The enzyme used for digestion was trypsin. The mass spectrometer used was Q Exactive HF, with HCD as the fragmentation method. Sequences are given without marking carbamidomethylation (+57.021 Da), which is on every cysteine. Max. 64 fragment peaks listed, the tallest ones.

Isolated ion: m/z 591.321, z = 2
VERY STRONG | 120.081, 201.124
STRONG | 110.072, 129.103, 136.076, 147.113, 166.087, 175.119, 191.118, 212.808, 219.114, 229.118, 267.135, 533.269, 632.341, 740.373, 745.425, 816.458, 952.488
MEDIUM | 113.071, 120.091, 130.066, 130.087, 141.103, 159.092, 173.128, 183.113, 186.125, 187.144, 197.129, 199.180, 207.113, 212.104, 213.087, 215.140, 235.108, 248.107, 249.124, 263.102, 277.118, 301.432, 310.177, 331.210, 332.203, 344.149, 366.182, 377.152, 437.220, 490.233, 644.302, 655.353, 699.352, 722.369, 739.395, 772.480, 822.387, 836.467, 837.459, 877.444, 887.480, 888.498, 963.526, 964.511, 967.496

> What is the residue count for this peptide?
11 residues in total.

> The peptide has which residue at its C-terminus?
Arginine, symbol R.

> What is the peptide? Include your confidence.
AFFALVSN[Deamidated]GVR
Certainty: confident, 98%
Other possibilities: none

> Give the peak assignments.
{"120.081": "imm F", "175.119": "y1", "191.118": "a2", "219.114": "b2", "267.135": "y5++", "331.210": "y3", "366.182": "b3", "437.220": "b4", "533.269": "y5", "632.341": "y6", "745.425": "y7", "816.458": "y8", "963.526": "y9"}

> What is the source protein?
5'-AMP-activated protein kinase subunit gamma-1 (prkag1, Q6PCS7), residues 58 to 68.

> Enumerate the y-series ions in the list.
y1, y3, y5, y6, y7, y8 and y9.

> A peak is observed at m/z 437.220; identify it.
The ion observed at m/z 437.220 is b4. It represents the first 4 residues (AFFA), charge 1+.

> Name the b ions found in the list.
b2, b3 and b4.